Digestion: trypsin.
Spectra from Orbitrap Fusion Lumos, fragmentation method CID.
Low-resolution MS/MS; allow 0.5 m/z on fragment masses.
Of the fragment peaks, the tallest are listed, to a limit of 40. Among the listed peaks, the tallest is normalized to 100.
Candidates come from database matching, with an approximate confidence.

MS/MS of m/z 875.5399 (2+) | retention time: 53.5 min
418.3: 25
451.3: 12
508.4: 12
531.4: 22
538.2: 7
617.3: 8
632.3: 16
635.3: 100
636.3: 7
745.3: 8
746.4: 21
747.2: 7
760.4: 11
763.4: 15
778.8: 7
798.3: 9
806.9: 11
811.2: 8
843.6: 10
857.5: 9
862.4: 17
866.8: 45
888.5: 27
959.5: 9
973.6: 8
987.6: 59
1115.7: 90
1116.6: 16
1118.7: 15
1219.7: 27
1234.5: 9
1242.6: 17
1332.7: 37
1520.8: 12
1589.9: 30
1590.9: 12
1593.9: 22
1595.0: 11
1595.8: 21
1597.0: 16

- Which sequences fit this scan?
  (tmtpro)-IITQQVQPSK(tmtpro)
Assignment confidence: 99%
Also possible: -

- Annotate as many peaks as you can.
  y_3 635.3 | b_7 1115.7 | b_6 987.6 | precursor-18(2+) 866.8 | y_9 1332.7 | y_8 1219.7 | b_5 888.5 | b_1 418.3 | b_2 531.4 | y_4-17 746.4 | y_5 862.4 | b_7 iso1 1116.6 | b_3 632.3 | y_7 1118.7 | y_4 763.4 | y_1 451.3 | b_4 760.4 | a_6 959.5 | y_6-17 973.6 | y_3-18 617.3 | y_4-18 745.3 | y_2 538.2 | y_4-17 iso1 747.2 | y_3 iso1 636.3

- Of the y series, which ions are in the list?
  y1, y2, y3, y4, y5, y7, y8 and y9.

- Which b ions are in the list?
  b1, b2, b3, b4, b5, b6 and b7.

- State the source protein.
  BRCA2-interacting transcriptional repressor EMSY (EMSY, Q7Z589), residues 458 to 467.

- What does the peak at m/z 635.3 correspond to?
  m/z 635.3 represents y_3, namely the last 3 residues (PSK), charge 1+.